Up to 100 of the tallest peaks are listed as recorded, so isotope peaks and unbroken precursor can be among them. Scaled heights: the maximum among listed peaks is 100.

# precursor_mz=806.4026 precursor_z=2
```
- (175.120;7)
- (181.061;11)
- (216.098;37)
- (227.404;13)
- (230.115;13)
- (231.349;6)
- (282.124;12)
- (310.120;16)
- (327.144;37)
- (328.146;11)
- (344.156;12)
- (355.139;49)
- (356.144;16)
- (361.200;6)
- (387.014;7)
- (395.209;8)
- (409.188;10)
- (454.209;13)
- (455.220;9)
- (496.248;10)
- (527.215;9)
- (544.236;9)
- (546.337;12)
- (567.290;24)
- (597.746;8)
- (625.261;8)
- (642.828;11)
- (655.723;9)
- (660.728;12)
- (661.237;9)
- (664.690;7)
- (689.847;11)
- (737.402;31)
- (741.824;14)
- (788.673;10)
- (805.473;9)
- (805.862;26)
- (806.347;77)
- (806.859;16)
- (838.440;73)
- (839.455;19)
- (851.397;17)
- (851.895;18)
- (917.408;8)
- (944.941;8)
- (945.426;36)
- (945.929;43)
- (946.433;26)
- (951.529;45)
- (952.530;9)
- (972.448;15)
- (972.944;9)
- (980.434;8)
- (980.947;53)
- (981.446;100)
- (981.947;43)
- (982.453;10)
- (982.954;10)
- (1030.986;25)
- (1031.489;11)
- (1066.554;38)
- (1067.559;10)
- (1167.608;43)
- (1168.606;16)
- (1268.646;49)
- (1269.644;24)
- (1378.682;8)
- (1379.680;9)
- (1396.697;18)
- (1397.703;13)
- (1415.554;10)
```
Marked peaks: 175.120 y1, 395.209 y3, 496.248 y4, 567.290 y5, 737.402 y7, 838.440 y8, 951.529 y9, 1066.554 y10, 1167.608 y11, 1268.646 y12, 1396.697 y13, 216.098 b2, 344.156 b3, 1378.682 y13-H2O, 1379.680 y13-NH3, 689.847 y13-H2O(2+), 230.115 int QT, 952.530 y9 M+1, 1067.559 y10 M+1, 1168.606 y11 M+1, 1269.644 y12 M+1, 1397.703 y13 M+1
Interpretation: SQQTTDITGIATGYR 0.99
Molecular formula: C67H110N20O26; Intensity explained: 35%; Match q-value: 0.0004; Neutral mass: 1610.791 Da; Order taken from the database: S1-Q2, G9-I10, G13-Y14

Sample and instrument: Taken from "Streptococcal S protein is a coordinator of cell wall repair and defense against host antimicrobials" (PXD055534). The material is from Streptococcus pneumoniae D39. Cells grown in C+Y to OD600 0.2, detergent lysis and sonication, GFP-Trap pull-down; on-bead miST digestion (deoxycholate, chloroacetamide, Trypsin/LysC), SCX desalting; LC-MS/MS on Orbitrap Exploris 480. The sample: strain: D39; material: cell lysate; medium: C+Y medium; time: exponential phase (OD600 0.2); extract: GFP-Trap pull-down. Protease used: trypsin. Instrument = Orbitrap Exploris 480.